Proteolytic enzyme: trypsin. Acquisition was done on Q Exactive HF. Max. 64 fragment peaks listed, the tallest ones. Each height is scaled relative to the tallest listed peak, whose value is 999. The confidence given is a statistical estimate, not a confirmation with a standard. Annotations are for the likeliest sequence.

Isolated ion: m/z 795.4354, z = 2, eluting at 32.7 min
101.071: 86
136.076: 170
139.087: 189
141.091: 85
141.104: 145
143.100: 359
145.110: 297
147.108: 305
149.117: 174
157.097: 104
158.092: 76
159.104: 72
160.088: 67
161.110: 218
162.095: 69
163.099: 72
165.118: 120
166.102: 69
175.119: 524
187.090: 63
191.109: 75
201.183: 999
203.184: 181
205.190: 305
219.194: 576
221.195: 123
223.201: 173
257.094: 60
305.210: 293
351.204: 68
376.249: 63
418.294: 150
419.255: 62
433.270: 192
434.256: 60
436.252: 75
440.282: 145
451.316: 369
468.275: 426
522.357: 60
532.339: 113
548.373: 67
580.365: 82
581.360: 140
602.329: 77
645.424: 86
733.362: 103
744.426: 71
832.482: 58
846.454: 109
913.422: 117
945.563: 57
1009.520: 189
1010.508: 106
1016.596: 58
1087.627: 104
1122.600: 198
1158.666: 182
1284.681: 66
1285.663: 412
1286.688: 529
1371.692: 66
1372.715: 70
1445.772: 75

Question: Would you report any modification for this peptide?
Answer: Yes, an iTRAQ 8-plex tag on the N-terminus.

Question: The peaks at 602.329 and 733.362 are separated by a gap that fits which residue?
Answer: Delta = 131.033; match: methionine (M) (residue mass 131.040).

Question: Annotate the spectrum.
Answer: 175.119 = y1; 468.275 = b1; 1122.600 = y9; 1009.520 = y8; 1158.666 = b7; 136.076 = imm. Y; 440.282 = a1; 581.360 = b2; 846.454 = y7; 733.362 = y6; 101.071 = imm. Q; 602.329 = y5; 158.092 = y1-NH3; 744.426 = b3

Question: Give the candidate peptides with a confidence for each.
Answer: [+304.2054]-YIYLMGIQER
Chance of being right: 99%
Close rivals: nothing close

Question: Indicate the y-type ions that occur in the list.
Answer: y1, y5, y6, y7, y8 and y9.

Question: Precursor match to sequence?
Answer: Against the calculated m/z of 795.4368, the error is -1.7 ppm.

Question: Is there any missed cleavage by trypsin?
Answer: No, none.